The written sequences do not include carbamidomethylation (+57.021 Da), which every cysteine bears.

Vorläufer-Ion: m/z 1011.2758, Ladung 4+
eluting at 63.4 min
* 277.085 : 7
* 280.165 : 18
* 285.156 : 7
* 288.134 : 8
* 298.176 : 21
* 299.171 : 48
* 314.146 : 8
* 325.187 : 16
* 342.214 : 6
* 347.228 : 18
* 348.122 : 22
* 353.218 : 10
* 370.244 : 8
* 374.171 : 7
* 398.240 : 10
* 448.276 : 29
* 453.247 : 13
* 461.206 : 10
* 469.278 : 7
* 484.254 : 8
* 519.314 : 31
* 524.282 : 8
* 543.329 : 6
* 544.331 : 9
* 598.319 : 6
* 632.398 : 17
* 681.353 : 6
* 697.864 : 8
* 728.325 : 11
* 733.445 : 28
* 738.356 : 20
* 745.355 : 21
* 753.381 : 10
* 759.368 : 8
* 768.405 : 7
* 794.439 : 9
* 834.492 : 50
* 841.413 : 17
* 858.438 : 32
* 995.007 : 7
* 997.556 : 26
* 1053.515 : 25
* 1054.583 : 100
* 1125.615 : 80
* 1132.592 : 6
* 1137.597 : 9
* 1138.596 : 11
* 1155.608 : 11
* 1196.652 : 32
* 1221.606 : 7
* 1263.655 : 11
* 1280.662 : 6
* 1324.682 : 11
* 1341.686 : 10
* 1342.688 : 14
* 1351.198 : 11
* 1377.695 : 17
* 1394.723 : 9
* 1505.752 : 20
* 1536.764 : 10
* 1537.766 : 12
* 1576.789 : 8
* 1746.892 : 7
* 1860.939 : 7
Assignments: 347.228 (y3 +SLK), 448.276 (y4 +T), 519.314 (y5 +A), 632.398 (y6 +L), 733.445 (y7 +T), 834.492 (y8 +T), 997.556 (y9 +Y), 1054.583 (y10 +G), 1125.615 (y11 +A), 1196.652 (y12 +A), 1351.198 (y26++), 299.171 (b3 +LNA), 398.240 (b4 +V), 469.278 (b5 +A), 598.319 (b6 +E), 745.355 (b7 +M[Oxidation]), 858.438 (b8 +L), 1155.608 (b11 +PVT), 1341.686 (b12 +W), 1342.688 (y26-NH3++), 681.353 (b7-CH4SO), 728.325 (b7-NH3), 794.439 (b8-CH4SO), 841.413 (b8-NH3), 1137.597 (b11-H2O), 370.244 (a4), 277.085 (int. EM[Oxidation]), 280.165 (int. PVT-H2O), 285.156 (int. NAV), 288.134 (int. TW), 298.176 (int. PVT), 314.146 (int. NQA), 325.187 (int. PLN), 348.122 (int. AEM[Oxidation]), 374.171 (int. PEF), 453.247 (int. PLNQ), 461.206 (int. AEM[Oxidation]L), 484.254 (int. PVTW), 524.282 (int. PLNQA), 1138.596 (b11-H2O 13C)
Putative IDs:
  LNAVAEM[Oxidation]LPVTWPEFGGIHPFAPLNQAAGYTTLATSLK | 90%
Monoisotopic mass: 4041.0710 Da | Intensity explained: 76% | Bonds covered: 18 of 37 | From protein: Glycine dehydrogenase (decarboxylating) (gcvP, B6ES35) | Position in protein: 513-550

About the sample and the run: The sample derives from Aliivibrio salmonicida LFI1238. The study tests whether the fish pathogen Aliivibrio salmonicida LFI1238 can degrade and use chitin despite gene decay in its chitinolytic pathway. Proteomics was done on cultures grown on beta-chitin as the sole carbon source, split into supernatant, cell pellet and substrate-bound fractions, to detect the chitinase and lytic polysaccharide monooxygenases. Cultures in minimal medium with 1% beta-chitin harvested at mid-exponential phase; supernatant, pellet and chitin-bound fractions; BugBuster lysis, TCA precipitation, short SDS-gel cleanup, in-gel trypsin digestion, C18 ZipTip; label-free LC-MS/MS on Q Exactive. Sample details: strain: LFI1238; medium: minimal medium with 1% beta-chitin as sole carbon source; time: mid-exponential phase. Cleavage enzyme: trypsin. Fragmentation by HCD; spectra measured on Q Exactive.